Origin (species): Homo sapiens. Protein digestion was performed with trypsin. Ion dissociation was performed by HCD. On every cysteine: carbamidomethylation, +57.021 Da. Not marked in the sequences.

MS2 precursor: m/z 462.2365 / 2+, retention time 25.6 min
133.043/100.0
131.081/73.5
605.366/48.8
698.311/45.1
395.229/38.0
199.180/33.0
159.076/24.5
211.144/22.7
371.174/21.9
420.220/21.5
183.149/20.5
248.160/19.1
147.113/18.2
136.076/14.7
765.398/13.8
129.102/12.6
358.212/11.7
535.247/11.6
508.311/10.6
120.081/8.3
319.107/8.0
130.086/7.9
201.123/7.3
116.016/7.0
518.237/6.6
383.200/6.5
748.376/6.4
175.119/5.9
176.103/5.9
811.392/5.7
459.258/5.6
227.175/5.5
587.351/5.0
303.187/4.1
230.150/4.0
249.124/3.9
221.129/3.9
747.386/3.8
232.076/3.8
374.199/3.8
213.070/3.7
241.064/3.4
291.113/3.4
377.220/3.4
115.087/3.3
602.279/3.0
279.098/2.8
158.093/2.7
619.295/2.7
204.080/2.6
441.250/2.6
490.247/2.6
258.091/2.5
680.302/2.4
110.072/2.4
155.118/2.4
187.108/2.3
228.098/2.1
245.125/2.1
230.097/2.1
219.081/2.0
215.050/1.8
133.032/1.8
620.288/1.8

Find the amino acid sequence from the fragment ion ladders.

The neutral mass is 922.458 Da for the 2+ precursor at m/z 462.2365.

y-ion ladder, read starting at the C-terminus, from H2O plus a proton (19.018):
y1 147.113: +128.095 = K
y2 248.160: +101.047 = T
y3 395.229: +147.069 = F
y4 508.311: +113.082 = L/I
y5 605.366: +97.055 = P
y6 765.398: +160.032 = C(+57.02)
From the last y ion up to MH+: 158.07 = tentatively A + S, or G + T, order unknown

For the b series, read from the N-terminus and start from a proton (1.007):
b2 159.076: +158.069 = tentatively A + S, or G + T, order unknown
b3 319.107: +160.031 = C(+57.02)

Reading, N- to C-terminus: [158.069]CPLFTK (unresolved stretches are given as masses). L stands for leucine or isoleucine, which have the same mass.

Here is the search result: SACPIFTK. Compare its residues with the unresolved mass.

158.069 = SA (calculated 158.069)
Peptide mass: 922.458 Da (calculated).

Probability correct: 99%
Fragment annotation: {"y1": 147.11, "y2": 248.16, "y3": 395.23, "y4": 508.31, "y5": 605.37, "y5 2+": 303.19, "y6": 765.40, "y6 2+": 383.20, "b2": 159.08, "b3": 319.11, "y1-H2O": 129.10, "y1-NH3": 130.09, "y2-H2O": 230.15, "y3-H2O": 377.22, "y5-H2O": 587.35, "y6-H2O": 747.39, "y6-NH3": 748.38, "y6-H2O 2+": 374.20, "a2": 131.08, "a3": 291.11, "internal PI-CO": 183.15, "internal AC-CO": 204.08, "internal PI": 211.14, "internal FT-CO": 221.13, "internal CP-CO": 230.10, "internal AC": 232.08, "internal FT": 249.12, "internal CP": 258.09, "internal PIF": 358.21, "internal CPI": 371.17, "internal PIFT": 459.26, "imm(F)": 120.08, "imm(C(cam))": 133.04}